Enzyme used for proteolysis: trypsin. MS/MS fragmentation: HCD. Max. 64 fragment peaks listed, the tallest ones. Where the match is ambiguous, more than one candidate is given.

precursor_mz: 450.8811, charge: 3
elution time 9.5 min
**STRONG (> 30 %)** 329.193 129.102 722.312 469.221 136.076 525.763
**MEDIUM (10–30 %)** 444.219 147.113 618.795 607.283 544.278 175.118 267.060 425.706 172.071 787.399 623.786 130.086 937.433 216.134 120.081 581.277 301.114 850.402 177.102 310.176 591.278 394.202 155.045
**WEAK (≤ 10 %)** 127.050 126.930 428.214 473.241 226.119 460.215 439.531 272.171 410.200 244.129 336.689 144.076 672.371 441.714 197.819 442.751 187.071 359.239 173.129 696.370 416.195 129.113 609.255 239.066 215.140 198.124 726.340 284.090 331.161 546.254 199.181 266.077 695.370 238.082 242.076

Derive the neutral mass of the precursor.
1349.621 Da, i.e. (m/z − 1.00728) × 3.

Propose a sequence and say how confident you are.
NGELSKDYDGPR (99%)

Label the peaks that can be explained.
129.113 → imm. R
136.076 → imm. Y
144.076 → a2
155.045 → b2-NH3
172.071 → b2
175.118 → y1
187.071 → internal GE
198.124 → internal SK-H2O
216.134 → internal SK
244.129 → internal KD
272.171 → y2
284.090 → b3-NH3
301.114 → b3
329.193 → y3
331.161 → internal SKD
425.706 → y7++
444.219 → y4
460.215 → y8-H2O++
469.221 → y8++
525.763 → y9++
581.277 → y10-H2O++
607.283 → y5
618.795 → y11++
722.312 → y6
726.340 → b7-H2O
850.402 → y7
937.433 → y8

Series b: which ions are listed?
b2 and b3.